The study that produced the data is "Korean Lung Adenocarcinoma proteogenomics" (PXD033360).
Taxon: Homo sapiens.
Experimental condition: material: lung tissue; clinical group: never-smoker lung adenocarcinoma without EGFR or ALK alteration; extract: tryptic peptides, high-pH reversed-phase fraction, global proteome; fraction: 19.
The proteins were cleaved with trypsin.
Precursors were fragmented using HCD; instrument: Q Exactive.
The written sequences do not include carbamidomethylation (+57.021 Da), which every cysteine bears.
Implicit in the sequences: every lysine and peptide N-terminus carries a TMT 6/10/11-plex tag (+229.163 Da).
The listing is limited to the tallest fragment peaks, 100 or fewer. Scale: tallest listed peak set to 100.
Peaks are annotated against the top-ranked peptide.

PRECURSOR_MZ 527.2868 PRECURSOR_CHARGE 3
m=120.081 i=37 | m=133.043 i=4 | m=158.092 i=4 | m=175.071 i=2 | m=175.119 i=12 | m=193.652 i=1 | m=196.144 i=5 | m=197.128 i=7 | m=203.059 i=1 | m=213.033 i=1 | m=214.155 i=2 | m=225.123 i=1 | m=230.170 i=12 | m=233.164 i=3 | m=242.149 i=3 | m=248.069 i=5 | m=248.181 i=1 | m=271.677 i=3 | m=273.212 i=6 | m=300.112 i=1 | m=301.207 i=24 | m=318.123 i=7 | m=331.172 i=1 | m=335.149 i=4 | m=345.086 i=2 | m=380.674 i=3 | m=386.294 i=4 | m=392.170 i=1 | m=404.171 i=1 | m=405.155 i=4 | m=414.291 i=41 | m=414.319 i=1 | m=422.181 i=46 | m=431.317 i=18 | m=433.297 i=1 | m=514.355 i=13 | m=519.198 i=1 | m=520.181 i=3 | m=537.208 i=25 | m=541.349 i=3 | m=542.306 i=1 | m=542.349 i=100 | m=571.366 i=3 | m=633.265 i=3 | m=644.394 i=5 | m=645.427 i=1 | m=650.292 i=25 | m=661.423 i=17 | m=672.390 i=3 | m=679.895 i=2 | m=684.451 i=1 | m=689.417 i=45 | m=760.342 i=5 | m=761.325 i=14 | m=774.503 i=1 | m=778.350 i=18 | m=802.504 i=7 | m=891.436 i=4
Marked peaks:
ion	m/z
y1+ +R	175.119
y2+ +C	335.149
y3+ +S	422.181
y4+ +D	537.208
y5+ +I	650.292
y6+ +Q	778.350
y7+ +L	891.436
b1+ +A	301.207
b2+ +L	414.291
b3+ +Q	542.349
b4+ +F	689.417
b5+ +L	802.504
y1-NH3+	158.092
y2-NH3+	318.123
y3-H2O+	404.171
y3-NH3+	405.155
y4-H2O+	519.198
y4-NH3+	520.181
y5-NH3+	633.265
y6-H2O+	760.342
y6-NH3+	761.325
y6-H2O++	380.674
b4-NH3+	672.390
a1+	273.212
a2+	386.294
a3+	514.355
a4+	661.423
a5+	774.503
int LQ-CO	214.155
int LQ	242.149
int SC	248.069
Imm-F	120.081
Imm-C(cam)	133.043
cleaved tag	230.170
Candidate sequences: {"ALQFLQIDSCR": "99%"}
Modifications: only the fixed ones
Molecular formula: C66[13C]4H115N18[15N]O20S
Intensity explained: 88%
Backbone bonds with an ion: 10 of 10
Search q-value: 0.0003